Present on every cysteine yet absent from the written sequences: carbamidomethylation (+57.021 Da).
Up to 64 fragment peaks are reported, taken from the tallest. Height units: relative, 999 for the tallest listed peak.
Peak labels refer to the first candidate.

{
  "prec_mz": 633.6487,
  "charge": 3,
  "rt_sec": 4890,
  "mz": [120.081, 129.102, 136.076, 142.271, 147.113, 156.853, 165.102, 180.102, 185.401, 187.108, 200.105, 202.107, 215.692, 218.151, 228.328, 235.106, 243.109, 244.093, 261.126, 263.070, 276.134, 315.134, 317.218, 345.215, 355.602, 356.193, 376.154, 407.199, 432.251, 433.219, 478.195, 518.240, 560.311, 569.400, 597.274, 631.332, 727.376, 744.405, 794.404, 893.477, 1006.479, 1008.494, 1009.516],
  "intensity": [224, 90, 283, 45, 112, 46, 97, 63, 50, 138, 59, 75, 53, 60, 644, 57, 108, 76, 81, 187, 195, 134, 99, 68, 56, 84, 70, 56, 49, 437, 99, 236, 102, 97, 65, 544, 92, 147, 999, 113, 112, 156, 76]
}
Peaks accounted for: 147.113: y1, 218.151: y2, 317.218: y3, 432.251: y4, 560.311: y5, 794.404: y7, 893.477: y8, 1008.494: y9, 276.134: b2, 518.240: b4, 631.332: b5, 744.405: b6, 1006.479: b8, 129.102: y1-H2O, 727.376: b6-NH3, 200.105: internal AQ, 235.106: internal YA, 243.109: internal QN, 244.093: internal QD, 261.126: internal LM[Oxidation], 263.070: internal M[Oxidation]D, 356.193: internal NQL, 376.154: internal LM[Oxidation]D, 478.195: internal YAQD, 120.081: imm F, 136.076: imm Y
Sequences that fit:
#1 FQNQLLM[Oxidation]DVYAQDVAK, probability 99%
Molecular formula: C84H131N21O27S
Calculated monoisotopic mass: 1897.9244 Da
Error: -0.1 ppm
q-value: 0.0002
Precursor neutral mass: 1897.924 Da

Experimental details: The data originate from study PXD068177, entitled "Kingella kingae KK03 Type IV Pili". Sample from Kingella kingae PYKK081. Recorded for this sample: strain: KK03; genotype: wild type; material: purified type IV pili; medium: chocolate agar. Digestion protease: trypsin. Instrument used: Orbitrap Exploris 480.